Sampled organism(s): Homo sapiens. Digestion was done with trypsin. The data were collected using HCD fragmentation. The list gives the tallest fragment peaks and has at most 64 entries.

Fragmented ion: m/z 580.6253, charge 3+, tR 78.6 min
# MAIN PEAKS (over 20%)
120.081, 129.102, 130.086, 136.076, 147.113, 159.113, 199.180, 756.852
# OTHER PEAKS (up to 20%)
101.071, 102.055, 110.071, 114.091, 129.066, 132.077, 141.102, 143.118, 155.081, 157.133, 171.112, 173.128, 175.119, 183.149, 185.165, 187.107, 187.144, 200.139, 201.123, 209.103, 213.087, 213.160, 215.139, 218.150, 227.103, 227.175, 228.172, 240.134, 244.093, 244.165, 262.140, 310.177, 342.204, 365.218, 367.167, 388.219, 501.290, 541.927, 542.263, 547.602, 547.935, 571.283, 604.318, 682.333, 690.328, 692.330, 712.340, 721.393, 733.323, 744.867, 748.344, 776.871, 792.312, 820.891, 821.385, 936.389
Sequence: VKEDRFEN(+0.98)NELFAK
Est. probability: 90%
Runners-up: VKEDRFENN(+0.98)ELFAK, probability 10%
Elemental formula: C77H118N20O26; Theoretical neutral mass: 1738.8526 Da; Precursor error: +0.8 ppm; Bond coverage: 7 of 13; From protein: Protein diaphanous homolog 1 (DIAPH1, O60610); Protein positions: 801-814; Protein's organism: Homo sapiens; Measured neutral mass: 1738.854 Da
Assigned peaks, taking the likeliest candidate: Imm-E (102.055), Imm-F (120.081), y1-H2O (129.102), y1-NH3 (130.086), y1 (147.113), y2-H2O (200.139), y2-NH3 (201.123), y2 (218.150), b2 (228.172), y3 (365.218), y13+++ (547.602), y13+++ isotope (547.935), y11++ (692.330), y6 (721.393), y12-NH3++ (748.344), y12++ (756.852)